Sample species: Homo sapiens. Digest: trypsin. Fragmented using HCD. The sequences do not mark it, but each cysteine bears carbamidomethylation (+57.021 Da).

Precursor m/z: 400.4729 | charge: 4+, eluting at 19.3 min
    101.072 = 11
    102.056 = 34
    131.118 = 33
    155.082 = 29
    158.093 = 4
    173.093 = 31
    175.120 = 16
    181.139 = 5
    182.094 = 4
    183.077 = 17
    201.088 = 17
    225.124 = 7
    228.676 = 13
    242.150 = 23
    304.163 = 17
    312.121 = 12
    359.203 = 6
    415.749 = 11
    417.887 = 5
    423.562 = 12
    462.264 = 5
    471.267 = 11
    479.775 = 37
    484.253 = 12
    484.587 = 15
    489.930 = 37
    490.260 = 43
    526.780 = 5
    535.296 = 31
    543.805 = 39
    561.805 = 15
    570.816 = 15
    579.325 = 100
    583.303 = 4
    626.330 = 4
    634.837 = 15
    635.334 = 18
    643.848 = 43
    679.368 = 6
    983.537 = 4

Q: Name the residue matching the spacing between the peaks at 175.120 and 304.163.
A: The interval measures 129.043 and matches glutamate (E), residue mass 129.043.

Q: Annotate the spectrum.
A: 175.12: y1 | 304.16: y2 | 359.20: y5++ | 415.75: y6++ | 479.78: y7++ | 543.81: y8++ | 579.33: y9++ | 643.85: y10++ | 679.37: y11++ | 242.15: b2 | 158.09: y1-NH3 | 471.27: y7-NH3++ | 535.30: y8-NH3++ | 570.82: y9-NH3++ | 634.84: y10-H2O++ | 635.33: y10-NH3++ | 225.12: b2-NH3 | 173.09: internal AE-CO | 183.08: internal AE-H2O | 201.09: internal AE | 101.07: immonium Q | 102.06: immonium E

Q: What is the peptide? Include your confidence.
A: LQAEAQQLRKEER
Estimated confidence: almost certain, 99%

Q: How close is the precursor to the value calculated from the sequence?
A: Calc. m/z 400.4707, error +5.5 ppm.

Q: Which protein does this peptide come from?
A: Hsp90 co-chaperone Cdc37 (CDC37, Q16543), residues 84 to 96.

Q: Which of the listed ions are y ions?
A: y1, y2, y5, y6, y7, y8, y9, y10 and y11.

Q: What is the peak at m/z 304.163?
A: m/z 304.163 = y2; the last 2 residues (ER), charge 1+.